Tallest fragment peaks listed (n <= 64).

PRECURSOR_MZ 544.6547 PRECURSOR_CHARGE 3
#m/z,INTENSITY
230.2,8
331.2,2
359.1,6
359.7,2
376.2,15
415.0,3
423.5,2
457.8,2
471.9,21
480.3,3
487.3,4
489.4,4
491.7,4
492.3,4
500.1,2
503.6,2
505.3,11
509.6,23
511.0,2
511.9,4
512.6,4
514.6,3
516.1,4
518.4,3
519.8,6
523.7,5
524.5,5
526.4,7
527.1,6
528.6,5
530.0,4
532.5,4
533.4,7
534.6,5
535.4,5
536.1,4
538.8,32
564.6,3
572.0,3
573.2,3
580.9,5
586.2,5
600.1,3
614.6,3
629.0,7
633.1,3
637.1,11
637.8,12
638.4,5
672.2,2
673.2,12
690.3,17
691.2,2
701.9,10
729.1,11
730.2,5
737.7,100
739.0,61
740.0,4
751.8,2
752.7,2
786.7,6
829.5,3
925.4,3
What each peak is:
y1 +K(+229.16): 376.2
y2 +E: 505.3
y3 +Q: 633.1
y4 +G: 690.3
y6²⁺ +LR: 480.3
y8²⁺ +NS: 580.9
y9²⁺ +I: 637.8
b3 +(+229.16)-EIN: 586.2
b4 +S: 673.2
a1: 331.2
prec-H2O³⁺: 538.8
y4+i: 691.2
Peptide candidates: {"(+229.16)-EINSLRGQEK(+229.16)": "very high"}
Modifications: a TMT 6/10/11-plex tag on the N-terminus and a TMT 6/10/11-plex tag on K10
Chemical formula: C64[13C]8H124N18[15N]2O22
Precursor error: +0.9 ppm
Protein match: E3 SUMO-protein ligase RanBP2 (Ranbp2, Q9ERU9)
Protein positions: 558-567

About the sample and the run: Species sampled: Mus musculus. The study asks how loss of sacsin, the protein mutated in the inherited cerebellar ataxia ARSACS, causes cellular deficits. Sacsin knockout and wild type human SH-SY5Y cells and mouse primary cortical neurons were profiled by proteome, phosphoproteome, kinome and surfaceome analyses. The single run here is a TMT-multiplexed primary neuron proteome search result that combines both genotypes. The protein sample was treated with trypsin for digestion. Fragmentation used: CID. Expect fragment mass errors of up to 0.5 m/z.